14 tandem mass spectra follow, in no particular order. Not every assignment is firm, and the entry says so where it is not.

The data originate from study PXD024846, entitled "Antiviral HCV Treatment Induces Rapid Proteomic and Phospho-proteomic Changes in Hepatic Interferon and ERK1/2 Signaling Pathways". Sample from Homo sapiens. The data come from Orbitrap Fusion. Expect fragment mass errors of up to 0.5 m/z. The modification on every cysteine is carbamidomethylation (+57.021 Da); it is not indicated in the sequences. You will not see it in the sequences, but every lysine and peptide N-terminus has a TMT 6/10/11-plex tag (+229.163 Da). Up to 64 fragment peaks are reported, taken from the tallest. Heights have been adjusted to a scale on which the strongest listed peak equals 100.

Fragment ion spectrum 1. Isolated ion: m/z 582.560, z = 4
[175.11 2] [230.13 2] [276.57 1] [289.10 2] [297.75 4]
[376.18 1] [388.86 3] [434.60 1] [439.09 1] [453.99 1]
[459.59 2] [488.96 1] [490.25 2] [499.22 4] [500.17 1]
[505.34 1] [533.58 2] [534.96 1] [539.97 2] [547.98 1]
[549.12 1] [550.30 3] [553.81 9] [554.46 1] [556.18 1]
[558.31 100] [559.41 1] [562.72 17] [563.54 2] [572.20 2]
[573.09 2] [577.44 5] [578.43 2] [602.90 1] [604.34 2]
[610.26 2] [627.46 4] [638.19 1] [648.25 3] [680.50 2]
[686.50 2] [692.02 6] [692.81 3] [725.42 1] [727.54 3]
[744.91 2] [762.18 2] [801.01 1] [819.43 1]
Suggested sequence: AHRLS(ph)AEERDQLLPNLR
Confidence in the match: 99%
Modified residues: phosphorylation on S5
Annotation:
m/z 558.31: parent-H3PO4++++
m/z 562.72: y9++
m/z 692.02: y11++
m/z 499.22: y4+
m/z 627.46: y10++
m/z 727.54: y12++
m/z 648.25: b15-H3PO4+++
m/z 388.86: b5-H3PO4++
m/z 762.18: y13-H3PO4++
m/z 500.17: y4+ iso1

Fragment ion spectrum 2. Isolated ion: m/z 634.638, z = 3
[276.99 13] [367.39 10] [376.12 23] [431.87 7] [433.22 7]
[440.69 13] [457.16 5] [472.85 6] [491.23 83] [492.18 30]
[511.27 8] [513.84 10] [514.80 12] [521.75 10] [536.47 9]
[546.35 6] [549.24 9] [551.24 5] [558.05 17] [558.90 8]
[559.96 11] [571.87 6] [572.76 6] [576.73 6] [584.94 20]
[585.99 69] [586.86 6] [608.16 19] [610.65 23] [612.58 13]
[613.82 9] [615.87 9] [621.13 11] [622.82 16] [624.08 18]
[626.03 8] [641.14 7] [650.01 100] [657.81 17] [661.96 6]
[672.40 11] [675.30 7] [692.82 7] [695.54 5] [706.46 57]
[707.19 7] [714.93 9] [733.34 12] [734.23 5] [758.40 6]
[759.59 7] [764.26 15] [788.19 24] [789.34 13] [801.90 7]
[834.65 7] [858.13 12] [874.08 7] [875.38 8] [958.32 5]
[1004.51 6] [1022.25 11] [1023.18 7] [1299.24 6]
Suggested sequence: YS(ph)EVSFM(ox)ELDK
Confidence in the match: 60%
Could also be: Y(ph)SEVSFM(ox)ELDK, 35%
These differ only in where the modification sits.
Annotation (best match):
m/z 650.01: b8++
m/z 491.23: y2+
m/z 706.46: b9++ or y10-H3PO4++
m/z 492.18: y2+ iso1
m/z 788.19: b4+
m/z 376.12: y1+
m/z 558.05: y7++
m/z 764.26: b10++
m/z 789.34: b4+ iso1
m/z 440.69: y5++
m/z 733.34: y4+
m/z 1022.25: b6+
m/z 367.39: y4++
m/z 714.93: b10-H3PO4++
m/z 536.47: b7-H3PO4++
m/z 875.38: b5+
m/z 1023.18: b6+ iso1
m/z 734.23: y4+ iso1

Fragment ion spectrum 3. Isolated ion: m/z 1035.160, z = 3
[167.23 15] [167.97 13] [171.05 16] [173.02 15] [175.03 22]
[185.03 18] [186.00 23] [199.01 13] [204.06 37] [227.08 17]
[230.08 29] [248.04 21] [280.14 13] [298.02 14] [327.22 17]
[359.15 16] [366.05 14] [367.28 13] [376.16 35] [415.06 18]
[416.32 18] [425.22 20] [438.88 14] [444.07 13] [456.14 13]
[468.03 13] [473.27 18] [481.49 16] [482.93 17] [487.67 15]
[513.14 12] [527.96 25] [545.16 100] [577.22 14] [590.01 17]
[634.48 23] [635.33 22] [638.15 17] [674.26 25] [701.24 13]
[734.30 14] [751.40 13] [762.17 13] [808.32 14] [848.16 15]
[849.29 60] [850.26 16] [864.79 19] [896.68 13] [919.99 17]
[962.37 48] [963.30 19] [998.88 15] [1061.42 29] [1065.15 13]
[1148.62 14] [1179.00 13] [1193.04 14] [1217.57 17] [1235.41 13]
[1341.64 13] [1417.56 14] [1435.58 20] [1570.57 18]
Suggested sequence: no reliable match

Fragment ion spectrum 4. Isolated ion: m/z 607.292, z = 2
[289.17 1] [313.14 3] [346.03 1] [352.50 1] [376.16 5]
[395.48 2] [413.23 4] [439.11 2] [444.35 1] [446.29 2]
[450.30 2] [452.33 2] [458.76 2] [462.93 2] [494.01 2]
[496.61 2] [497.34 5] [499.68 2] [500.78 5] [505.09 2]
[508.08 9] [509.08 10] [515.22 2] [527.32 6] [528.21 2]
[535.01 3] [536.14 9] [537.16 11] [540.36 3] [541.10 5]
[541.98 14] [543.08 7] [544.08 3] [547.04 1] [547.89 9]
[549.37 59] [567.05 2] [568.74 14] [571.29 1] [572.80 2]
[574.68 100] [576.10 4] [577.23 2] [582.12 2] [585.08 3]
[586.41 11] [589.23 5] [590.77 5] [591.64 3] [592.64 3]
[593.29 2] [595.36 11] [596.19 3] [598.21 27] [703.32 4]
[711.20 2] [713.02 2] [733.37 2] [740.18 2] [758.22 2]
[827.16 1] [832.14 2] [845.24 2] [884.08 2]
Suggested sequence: QALES(ph)SNR
Confidence in the match: 85%
Could also be: QALESS(ph)NR, 10%
These differ only in where the modification sits.
Modified residues: phosphorylation on S5
Annotation (best match):
m/z 598.21: parent-H2O++
m/z 541.98: b3+
m/z 376.16: y3+
m/z 740.18: b5-H3PO4+

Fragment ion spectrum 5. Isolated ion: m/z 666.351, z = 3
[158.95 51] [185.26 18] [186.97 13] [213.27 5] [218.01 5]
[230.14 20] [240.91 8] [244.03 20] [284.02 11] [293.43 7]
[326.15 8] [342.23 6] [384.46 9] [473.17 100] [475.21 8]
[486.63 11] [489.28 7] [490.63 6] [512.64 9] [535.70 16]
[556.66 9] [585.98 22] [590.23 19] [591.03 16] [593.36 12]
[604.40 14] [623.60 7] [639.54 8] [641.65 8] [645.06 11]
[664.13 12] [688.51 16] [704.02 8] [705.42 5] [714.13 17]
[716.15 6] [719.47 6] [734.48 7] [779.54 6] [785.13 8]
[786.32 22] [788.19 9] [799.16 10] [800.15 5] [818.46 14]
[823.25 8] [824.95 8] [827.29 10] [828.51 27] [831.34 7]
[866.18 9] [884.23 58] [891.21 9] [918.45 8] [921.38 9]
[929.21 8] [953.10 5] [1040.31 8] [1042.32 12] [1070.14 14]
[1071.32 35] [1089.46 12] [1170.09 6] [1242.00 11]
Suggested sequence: DSS(ph)DIGWVLELPK
Confidence in the match: 55%
Could also be: DS(ph)SDIGWVLELPK, 45%
These differ only in where the modification sits.
Annotation (best match):
m/z 473.17: y2+
m/z 884.23: b6+
m/z 158.95: Imm-W
m/z 1071.32: b8-H3PO4+
m/z 828.51: y5+
m/z 786.32: b6-H3PO4+
m/z 585.98: y8++
m/z 714.13: b4+
m/z 535.70: b7++
m/z 1070.14: b7+
m/z 486.63: b7-H3PO4++
m/z 827.29: b5+
m/z 799.16: a5+
m/z 866.18: b6-H2O+
m/z 641.65: b9++
m/z 734.48: y11-H3PO4++

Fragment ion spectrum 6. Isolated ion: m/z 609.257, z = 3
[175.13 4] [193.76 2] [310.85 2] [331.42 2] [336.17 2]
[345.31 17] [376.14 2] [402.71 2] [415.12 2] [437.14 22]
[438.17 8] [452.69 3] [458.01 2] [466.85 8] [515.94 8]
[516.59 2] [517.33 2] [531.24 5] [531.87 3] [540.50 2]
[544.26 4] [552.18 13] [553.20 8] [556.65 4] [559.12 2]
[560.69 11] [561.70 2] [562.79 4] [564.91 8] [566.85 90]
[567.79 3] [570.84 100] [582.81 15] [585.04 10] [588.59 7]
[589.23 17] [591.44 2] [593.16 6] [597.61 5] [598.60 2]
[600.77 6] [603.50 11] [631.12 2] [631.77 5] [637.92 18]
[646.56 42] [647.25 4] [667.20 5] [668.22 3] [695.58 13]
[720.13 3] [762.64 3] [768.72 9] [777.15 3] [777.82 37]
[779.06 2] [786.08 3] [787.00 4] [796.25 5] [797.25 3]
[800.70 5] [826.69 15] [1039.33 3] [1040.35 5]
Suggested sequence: RFSS(ph)GGEEDDFDR
Confidence in the match: 85%
Could also be: RFS(ph)SGGEEDDFDR, 10%
These differ only in where the modification sits.
Modified residues: phosphorylation on S4
Annotation (best match):
m/z 646.56: b10-H3PO4++
m/z 777.82: b12-H3PO4++
m/z 437.14: y3+
m/z 637.92: b9++
m/z 345.31: b4-H3PO4++
m/z 589.23: b9-H3PO4++
m/z 826.69: b12++
m/z 695.58: b10++
m/z 552.18: y4+
m/z 768.72: b11++
m/z 438.17: y3+ iso1
m/z 515.94: b7++
m/z 466.85: b7-H3PO4++
m/z 667.20: y5+
m/z 796.25: y6+
m/z 531.24: b8-H3PO4++
m/z 647.25: y11++
m/z 175.13: y1+
m/z 1039.33: y9+

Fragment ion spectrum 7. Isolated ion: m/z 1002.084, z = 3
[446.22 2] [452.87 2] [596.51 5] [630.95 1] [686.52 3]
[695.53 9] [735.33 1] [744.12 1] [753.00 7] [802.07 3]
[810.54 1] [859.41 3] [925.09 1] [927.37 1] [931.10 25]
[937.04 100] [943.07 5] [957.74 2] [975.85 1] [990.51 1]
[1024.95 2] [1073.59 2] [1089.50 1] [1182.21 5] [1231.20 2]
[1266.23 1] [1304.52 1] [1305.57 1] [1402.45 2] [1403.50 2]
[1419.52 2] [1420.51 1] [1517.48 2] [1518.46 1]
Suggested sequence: FS(ph)GEEGEIEDDES(ph)GTENREEK
Confidence in the match: 90%
Could also be: FS(ph)GEEGEIEDDESGT(ph)ENREEK, 10%
These differ only in where the modification sits.
Modified residues: phosphorylation on S2 and phosphorylation on S13
Annotation (best match):
m/z 937.04: b15-H3PO4++
m/z 931.10: y14-H3PO4++
m/z 695.53: y10-H3PO4++
m/z 596.51: y8++
m/z 1182.21: y19-H3PO4++
m/z 1231.20: y19++
m/z 1517.48: b11+
m/z 452.87: y5++
m/z 1073.59: y16++
m/z 446.22: b2-H3PO4+
m/z 1403.50: b10+ iso1
m/z 1402.45: b10+
m/z 1419.52: b11-H3PO4+
m/z 1304.52: b10-H3PO4+
m/z 1420.51: b11-H3PO4+ iso1
m/z 1518.46: b11+ iso1
m/z 1305.57: b10-H3PO4+ iso1

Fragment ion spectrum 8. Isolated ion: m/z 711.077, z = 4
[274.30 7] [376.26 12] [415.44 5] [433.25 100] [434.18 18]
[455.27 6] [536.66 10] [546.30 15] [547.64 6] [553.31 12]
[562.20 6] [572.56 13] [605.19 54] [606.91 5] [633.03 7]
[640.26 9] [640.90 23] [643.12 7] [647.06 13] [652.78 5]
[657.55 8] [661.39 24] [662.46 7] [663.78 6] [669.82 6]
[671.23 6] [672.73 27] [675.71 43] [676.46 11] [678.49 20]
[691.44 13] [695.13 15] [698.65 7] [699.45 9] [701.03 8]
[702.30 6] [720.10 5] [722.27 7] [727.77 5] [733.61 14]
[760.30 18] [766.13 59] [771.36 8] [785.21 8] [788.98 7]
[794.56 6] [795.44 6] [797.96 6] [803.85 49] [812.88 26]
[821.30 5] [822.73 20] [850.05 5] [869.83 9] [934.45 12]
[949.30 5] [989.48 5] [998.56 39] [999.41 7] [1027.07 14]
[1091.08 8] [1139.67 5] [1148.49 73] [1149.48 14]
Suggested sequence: RDS(ph)LGAYAS(ph)QDANEQGQDLGK
Confidence in the match: 90%
Could also be: RDSLGAY(ph)AS(ph)QDANEQGQDLGK, 10%
These differ only in where the modification sits.
Modified residues: phosphorylation on S3 and phosphorylation on S9
Annotation (best match):
m/z 433.25: y2+
m/z 1148.49: b18++
m/z 766.13: y12++
m/z 803.85: b12-H2O++
m/z 998.56: b15++
m/z 812.88: b12++
m/z 661.39: y4+
m/z 434.18: y2+ iso1
m/z 546.30: y3+
m/z 1027.07: b16++
m/z 572.56: b8++
m/z 934.45: b14++
m/z 376.26: y1+
m/z 536.66: b7++
m/z 869.83: b13++
m/z 640.26: a3+
m/z 771.36: y5-H2O+
m/z 1091.08: b17++
m/z 662.46: y4+ iso1
m/z 702.30: y11++
m/z 455.27: b6++
m/z 850.05: y13++
m/z 949.30: b15-H3PO4++
m/z 606.91: b9-H3PO4++

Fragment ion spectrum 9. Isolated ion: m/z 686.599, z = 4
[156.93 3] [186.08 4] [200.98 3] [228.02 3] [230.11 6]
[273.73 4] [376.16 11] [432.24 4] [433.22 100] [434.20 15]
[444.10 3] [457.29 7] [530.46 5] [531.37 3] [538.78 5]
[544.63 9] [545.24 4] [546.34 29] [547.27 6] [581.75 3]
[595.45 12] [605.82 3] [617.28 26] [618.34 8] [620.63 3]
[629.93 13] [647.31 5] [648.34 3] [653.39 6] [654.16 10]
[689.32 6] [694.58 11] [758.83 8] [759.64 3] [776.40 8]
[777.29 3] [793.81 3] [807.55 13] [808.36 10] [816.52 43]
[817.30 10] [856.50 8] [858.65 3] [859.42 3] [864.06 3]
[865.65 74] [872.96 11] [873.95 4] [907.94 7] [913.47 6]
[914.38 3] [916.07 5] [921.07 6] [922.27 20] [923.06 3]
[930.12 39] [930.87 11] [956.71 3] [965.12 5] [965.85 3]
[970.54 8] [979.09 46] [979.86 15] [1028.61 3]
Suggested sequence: TIGFQHFES(ph)EEDINVAALGK
Confidence in the match: 99%
Modified residues: phosphorylation on S9
Annotation:
m/z 433.22: y2+
m/z 865.65: b12++
m/z 979.09: b14++
m/z 816.52: b12-H3PO4++
m/z 930.12: b14-H3PO4++
m/z 546.34: y3+
m/z 617.28: y4+
m/z 922.27: b13++
m/z 434.20: y2+ iso1
m/z 807.55: b11++
m/z 629.93: y10++ or b9-H3PO4++
m/z 595.45: b8++
m/z 694.58: y11++ or b10-H3PO4++
m/z 376.16: y1+
m/z 872.96: b13-H3PO4++
m/z 856.50: b12-H2O++
m/z 758.83: b11-H3PO4++
m/z 776.40: b5+
m/z 618.34: y4+ iso1
m/z 457.29: b6++
m/z 547.27: y3+ iso1
m/z 913.47: b6+
m/z 916.07: y14++
m/z 273.73: y3++
m/z 1028.61: b15++
m/z 777.29: b5+ iso1
m/z 914.38: b6+ iso1

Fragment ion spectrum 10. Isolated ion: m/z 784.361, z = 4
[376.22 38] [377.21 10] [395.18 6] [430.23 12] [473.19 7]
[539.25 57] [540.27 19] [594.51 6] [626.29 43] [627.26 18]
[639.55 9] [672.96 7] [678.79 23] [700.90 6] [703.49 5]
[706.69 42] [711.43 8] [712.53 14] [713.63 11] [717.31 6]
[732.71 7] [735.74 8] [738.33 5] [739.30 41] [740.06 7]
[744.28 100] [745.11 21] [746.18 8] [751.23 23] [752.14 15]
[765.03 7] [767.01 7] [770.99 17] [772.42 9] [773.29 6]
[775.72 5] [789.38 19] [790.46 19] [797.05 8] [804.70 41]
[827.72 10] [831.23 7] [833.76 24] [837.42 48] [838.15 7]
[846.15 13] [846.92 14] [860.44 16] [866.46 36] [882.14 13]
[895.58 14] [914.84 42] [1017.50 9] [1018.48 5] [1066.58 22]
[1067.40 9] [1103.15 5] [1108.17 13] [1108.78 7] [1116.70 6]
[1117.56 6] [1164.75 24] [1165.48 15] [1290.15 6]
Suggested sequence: unknown

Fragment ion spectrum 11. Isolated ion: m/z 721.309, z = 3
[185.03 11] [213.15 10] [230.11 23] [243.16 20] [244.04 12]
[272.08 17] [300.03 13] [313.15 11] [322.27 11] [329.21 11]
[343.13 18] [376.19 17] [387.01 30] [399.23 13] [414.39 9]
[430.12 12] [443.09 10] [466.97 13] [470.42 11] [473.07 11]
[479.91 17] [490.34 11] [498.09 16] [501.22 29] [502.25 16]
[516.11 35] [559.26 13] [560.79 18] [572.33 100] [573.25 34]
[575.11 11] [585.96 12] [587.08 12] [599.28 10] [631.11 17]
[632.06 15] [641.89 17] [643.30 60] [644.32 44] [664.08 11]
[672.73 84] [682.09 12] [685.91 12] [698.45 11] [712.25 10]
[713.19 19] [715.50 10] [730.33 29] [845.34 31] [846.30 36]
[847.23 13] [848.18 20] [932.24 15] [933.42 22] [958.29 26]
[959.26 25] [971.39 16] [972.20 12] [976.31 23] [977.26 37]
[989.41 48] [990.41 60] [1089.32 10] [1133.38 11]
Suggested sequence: ISAAASDSGVES(ph)FDEGSSH
Confidence in the match: 95%
Modified residues: phosphorylation on S12
Annotation:
m/z 572.33: b4+
m/z 643.30: b5+
m/z 989.41: b9+
m/z 516.11: y5+
m/z 573.25: b4+ iso1
m/z 845.34: b7+
m/z 387.01: y4+
m/z 501.22: b3+
m/z 730.33: b6+
m/z 976.31: y9-H3PO4+
m/z 243.16: y2+
m/z 343.13: b1+
m/z 631.11: y6+
m/z 971.39: b9-H2O+
m/z 498.09: y5-H2O+
m/z 430.12: b2+
m/z 972.20: b9-H2O+ iso1
m/z 473.07: y8++
m/z 715.50: parent-H2O+++

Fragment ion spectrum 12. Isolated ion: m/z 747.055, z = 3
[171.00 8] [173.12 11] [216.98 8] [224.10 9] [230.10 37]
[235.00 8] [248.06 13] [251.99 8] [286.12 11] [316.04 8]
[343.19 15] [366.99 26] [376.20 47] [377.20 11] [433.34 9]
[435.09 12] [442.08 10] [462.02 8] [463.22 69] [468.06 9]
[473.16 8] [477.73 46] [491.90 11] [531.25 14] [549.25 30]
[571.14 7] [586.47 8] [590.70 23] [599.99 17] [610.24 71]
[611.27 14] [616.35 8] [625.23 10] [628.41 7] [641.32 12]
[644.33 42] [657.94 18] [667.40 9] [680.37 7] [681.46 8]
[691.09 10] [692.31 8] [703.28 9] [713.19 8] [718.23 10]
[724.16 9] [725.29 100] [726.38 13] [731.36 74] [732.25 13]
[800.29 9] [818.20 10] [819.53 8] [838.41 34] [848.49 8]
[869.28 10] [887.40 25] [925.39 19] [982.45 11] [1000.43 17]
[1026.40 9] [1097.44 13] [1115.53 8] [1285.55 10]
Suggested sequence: ITSLSSS(ph)LDTSLDFSK
Confidence in the match: 75%
Could also be: ITSLSS(ph)SLDTSLDFSK, 15%
These differ only in where the modification sits.
Annotation (best match):
m/z 725.29: y4+
m/z 731.36: b5+
m/z 610.24: y3+
m/z 463.22: y2+
m/z 376.20: y1+
m/z 644.33: b4+
m/z 838.41: y5+
m/z 887.40: b7-H3PO4+
m/z 925.39: y6+
m/z 657.94: b10++
m/z 343.19: b1+
m/z 611.27: y3+ iso1
m/z 531.25: b3+
m/z 726.38: y4+ iso1
m/z 732.25: b5+ iso1
m/z 377.20: y1+ iso1
m/z 800.29: b6-H2O+
m/z 1026.40: y7+
m/z 1115.53: b9-H3PO4+
m/z 616.35: a4+
m/z 571.14: y8++

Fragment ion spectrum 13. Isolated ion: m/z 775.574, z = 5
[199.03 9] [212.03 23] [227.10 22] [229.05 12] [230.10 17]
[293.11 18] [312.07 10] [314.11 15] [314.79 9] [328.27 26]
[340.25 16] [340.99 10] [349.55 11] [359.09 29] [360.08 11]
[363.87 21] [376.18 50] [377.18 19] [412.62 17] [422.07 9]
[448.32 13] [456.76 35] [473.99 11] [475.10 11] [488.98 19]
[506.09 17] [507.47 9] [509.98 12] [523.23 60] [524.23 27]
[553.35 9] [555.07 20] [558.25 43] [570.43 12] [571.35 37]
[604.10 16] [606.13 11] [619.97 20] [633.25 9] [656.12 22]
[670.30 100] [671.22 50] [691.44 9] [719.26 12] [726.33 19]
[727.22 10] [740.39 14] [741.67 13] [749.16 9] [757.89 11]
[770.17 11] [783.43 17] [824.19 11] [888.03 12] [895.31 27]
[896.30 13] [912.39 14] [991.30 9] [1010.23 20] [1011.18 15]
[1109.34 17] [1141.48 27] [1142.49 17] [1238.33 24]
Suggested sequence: unidentified

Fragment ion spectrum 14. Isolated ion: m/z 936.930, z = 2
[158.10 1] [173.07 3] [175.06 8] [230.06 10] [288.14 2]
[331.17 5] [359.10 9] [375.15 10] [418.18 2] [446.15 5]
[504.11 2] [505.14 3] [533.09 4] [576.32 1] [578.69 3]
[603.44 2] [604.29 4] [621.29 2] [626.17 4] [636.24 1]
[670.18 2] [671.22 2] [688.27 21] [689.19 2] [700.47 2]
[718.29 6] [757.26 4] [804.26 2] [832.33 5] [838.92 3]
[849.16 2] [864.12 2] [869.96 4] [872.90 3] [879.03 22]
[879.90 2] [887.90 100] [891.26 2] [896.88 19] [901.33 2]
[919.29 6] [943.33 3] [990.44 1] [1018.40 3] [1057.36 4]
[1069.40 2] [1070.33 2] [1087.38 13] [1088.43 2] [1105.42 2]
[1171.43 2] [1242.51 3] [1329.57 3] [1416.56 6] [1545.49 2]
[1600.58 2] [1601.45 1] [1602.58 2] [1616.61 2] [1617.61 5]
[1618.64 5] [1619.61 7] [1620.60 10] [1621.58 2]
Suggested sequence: ESSANNSVS(ph)PSESLR
Confidence in the match: 80%
Could also be: ESSANNSVSPS(ph)ESLR, 20%
These differ only in where the modification sits.
Annotation (best match):
m/z 887.90: parent-H3PO4++
m/z 688.27: y6+
m/z 1087.38: b9-H3PO4+
m/z 375.15: y3+
m/z 359.10: b1+
m/z 175.06: y1+
m/z 1416.56: y14-H3PO4+
m/z 718.29: b5+
m/z 919.29: b7+
m/z 446.15: b2+
m/z 832.33: b6+
m/z 331.17: a1+
m/z 626.17: y11-H2O++
m/z 533.09: b3+
m/z 757.26: y7-H3PO4+
m/z 1057.36: y10-H3PO4+
m/z 604.29: b4+
m/z 943.33: y9-H3PO4+
m/z 1018.40: b8+
m/z 1242.51: y12-H3PO4+
m/z 1329.57: y13-H3PO4+
m/z 505.14: a3+
m/z 891.26: a7+
m/z 1600.58: b14-H3PO4+
m/z 804.26: a6+
m/z 1088.43: b9-H3PO4+ iso1
m/z 670.18: y6-H2O+
m/z 288.14: y2+
m/z 689.19: y6+ iso1
m/z 418.18: a2+
m/z 901.33: b7-H2O+
m/z 1171.43: y11-H3PO4+
m/z 504.11: y4+
m/z 1601.45: b14-H3PO4+ iso1